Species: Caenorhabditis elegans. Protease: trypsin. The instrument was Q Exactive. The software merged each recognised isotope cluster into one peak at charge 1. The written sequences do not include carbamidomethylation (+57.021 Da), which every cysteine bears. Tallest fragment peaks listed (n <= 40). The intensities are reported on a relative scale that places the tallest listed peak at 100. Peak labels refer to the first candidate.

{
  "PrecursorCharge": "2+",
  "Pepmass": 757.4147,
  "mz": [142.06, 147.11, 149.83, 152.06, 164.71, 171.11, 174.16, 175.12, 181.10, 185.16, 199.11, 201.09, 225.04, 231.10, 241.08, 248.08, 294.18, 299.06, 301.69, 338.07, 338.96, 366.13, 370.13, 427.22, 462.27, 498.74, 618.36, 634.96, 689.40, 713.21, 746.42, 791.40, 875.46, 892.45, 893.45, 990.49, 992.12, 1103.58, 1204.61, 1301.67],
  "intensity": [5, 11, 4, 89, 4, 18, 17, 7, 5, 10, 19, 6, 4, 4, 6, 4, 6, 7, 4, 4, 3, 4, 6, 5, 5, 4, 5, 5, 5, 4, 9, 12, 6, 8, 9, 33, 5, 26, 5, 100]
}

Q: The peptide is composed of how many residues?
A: The peptide has 15 residues.

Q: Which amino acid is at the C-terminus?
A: R (arginine).

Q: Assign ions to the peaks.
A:
171.11 int. PT-CO
175.12 y1
181.10 int. PT-H2O
185.16 a2
199.11 int. PT
462.27 y4
618.36 y6
689.40 y7
746.42 y8
875.46 y9
990.49 y10
1103.58 y11
1204.61 y12
1301.67 y13

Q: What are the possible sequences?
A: IVPTIN[+0.9840]EGAGVVTSR
Certainty: 0.99

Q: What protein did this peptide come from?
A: Acetyl-CoA hydrolase (acer-1, Q18599), residues 403 to 417.

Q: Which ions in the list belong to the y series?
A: y1, y4, y6, y7, y8, y9, y10, y11, y12 and y13.

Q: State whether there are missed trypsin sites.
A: No site was missed.